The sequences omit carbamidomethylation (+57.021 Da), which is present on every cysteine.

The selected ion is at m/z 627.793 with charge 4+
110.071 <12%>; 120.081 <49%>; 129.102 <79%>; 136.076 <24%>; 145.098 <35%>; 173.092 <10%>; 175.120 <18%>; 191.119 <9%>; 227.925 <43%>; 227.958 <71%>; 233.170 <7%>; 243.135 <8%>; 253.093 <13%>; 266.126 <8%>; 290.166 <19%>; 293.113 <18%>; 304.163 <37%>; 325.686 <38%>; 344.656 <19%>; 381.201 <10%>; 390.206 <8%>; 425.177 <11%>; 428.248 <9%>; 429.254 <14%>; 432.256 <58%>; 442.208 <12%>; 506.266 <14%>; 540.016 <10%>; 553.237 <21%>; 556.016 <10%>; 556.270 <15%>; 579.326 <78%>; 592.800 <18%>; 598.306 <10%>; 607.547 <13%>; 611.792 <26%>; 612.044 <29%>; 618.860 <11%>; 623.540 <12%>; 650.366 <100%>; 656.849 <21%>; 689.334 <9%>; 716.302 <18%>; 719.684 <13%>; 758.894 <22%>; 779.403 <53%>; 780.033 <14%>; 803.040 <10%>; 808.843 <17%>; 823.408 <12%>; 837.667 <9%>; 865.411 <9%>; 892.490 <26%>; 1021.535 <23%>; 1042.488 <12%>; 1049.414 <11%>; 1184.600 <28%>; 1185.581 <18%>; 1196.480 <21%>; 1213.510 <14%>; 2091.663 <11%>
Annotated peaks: 175.120 [y1 +R], 304.163 [y2 +E], 432.256 [y3 +K], 579.326 [y4 +F], 290.166 [y4(2+)], 650.366 [y5 +A], 325.686 [y5(2+)], 779.403 [y6 +E], 390.206 [y6(2+)], 892.490 [y7 +L], 1021.535 [y8 +E], 1184.600 [y9 +Y], 592.800 [y9(2+)], 656.849 [y10(2+) +K], 758.894 [y12(2+) +GF], 506.266 [y12(3+)], 823.408 [y13(2+) +E], 1042.488 [y16(2+) +QYM[Oxidation]], 556.016 [y17(4+) +H], 803.040 [y19(3+) +AD], 173.092 [b2 +TA], 425.177 [b4 +DH], 553.237 [b5 +Q], 716.302 [b6 +Y], 1049.414 [b9 +M[Oxidation]EG], 1196.480 [b10 +F], 808.843 [b13(2+) +KYE], 381.201 [y6-H2O(2+)], 145.098 [a2], 611.792 [precursor-CH4SO(4+)], 623.540 [precursor-NH3(4+)], 243.135 [internal EL], 253.093 [internal DH], 266.126 [internal HQ], 293.113 [internal YE], 110.071 [immonium H], 120.081 [immonium F], 136.076 [immonium Y], 556.270 [y17(4+) iso1], 612.044 [precursor-CH4SO(4+) iso1]
Top candidate: TADHQYM[Oxidation]EGFKYELEAFKER
Confidence: almost certain
Modified residues: oxidation on M7
Molecular formula: C112H162N28O36S
Bond coverage: 19 of 19
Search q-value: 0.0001
Organism: Mus musculus
Order not fixed by the main ion series: none

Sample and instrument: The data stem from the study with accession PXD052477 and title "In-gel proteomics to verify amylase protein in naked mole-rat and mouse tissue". The study covers Mus musculus and Heterocephalus glaber. The sample: extract: in-gel tryptic digest. enzyme=trypsin. The instrument was Orbitrap Exploris 480, and the fragmentation method was HCD.